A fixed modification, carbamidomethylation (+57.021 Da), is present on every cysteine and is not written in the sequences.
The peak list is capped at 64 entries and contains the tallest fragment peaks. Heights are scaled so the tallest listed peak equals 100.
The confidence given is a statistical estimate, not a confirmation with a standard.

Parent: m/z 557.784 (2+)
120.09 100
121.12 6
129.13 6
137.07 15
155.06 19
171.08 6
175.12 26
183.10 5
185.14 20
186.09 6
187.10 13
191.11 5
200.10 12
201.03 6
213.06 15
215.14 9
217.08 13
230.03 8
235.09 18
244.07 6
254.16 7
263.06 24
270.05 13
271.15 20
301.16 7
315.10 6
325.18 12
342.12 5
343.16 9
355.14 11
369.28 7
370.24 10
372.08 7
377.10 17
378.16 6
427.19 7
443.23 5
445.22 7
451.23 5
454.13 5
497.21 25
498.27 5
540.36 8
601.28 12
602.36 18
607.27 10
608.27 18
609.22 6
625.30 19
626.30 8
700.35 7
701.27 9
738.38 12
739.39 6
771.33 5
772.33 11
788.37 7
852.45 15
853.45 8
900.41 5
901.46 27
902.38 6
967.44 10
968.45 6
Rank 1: FDNIQGDAVK(+8.01) - 0.99
Mods: a heavy SILAC label on K10
Elemental formula: C42[13C]6H75N11[15N]2O17
Backbone bonds with an ion: 8 of 9
Precursor neutral mass: 1113.553 Da
Order taken from the database: G6-D7
Peak identities: {"y1": 155.06, "y2": 254.16, "y3": 325.18, "y5": 497.21, "y6": 625.30, "y7": 738.38, "y8": 852.45, "y9": 967.44, "b2": 263.06, "b3": 377.10, "y1-H2O": 137.07, "y6-H2O": 607.27, "y6-NH3": 608.27, "b5-NH3": 601.28, "b7-H2O": 772.33, "a2": 235.09, "b3+i": 378.16, "y5+i": 498.27, "y6-NH3+i": 609.22, "y6+i": 626.30, "y7+i": 739.39, "y8+i": 853.45, "y9+i": 968.45}

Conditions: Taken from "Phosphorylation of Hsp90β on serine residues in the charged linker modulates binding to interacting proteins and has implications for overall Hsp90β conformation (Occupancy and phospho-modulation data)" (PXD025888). Sampled organism(s): Homo sapiens. Spectra from Orbitrap Fusion. Fragment tolerance: 0.5 m/z.